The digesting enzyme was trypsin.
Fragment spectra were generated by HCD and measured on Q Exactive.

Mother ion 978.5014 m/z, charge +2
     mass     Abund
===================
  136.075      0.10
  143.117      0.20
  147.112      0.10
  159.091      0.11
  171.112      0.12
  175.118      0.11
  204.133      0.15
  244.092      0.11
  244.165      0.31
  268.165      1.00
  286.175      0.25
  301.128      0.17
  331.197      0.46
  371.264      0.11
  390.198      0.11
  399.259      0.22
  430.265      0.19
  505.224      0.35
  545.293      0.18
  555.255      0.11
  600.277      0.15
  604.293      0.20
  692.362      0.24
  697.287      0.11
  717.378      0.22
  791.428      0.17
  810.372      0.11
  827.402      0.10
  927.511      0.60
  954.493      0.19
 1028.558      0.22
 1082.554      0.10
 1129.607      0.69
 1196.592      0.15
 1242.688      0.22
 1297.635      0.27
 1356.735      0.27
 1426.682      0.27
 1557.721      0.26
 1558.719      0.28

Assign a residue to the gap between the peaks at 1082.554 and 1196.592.
The difference is 114.038, which corresponds to asparagine (N), residue mass 114.043.

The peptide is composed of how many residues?
17 residues.

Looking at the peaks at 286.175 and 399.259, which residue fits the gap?
They sit 113.084 apart, and that matches leucine or isoleucine (L/I) (residue mass 113.084).

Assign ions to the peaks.
147.112 = y1 | 244.165 = y2 | 331.197 = y3 | 430.265 = y4 | 545.293 = y5 | 692.362 = y6 | 791.428 = y7 | 954.493 = y8 | 1082.554 = y9 | 1196.592 = y10 | 1297.635 = y11 | 1426.682 = y12 | 1557.721 = y13 | 286.175 = b3 | 399.259 = b4 | 268.165 = b3-18 | 371.264 = a4 | 136.075 = Y immonium | 1558.719 = y13 M+1

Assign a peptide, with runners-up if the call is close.
1. ATLLMETNQYVFDVSPK (prob. 0.90)

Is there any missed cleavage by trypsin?
None were missed.

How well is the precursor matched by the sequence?
Error +8.8 ppm vs. calculated m/z 978.4928.

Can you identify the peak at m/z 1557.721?
m/z 1557.721, ion y13, the last 13 residues (METNQYVFDVSPK), charge 1+.

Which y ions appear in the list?
y1, y2, y3, y4, y5, y6, y7, y8, y9, y10, y11, y12 and y13.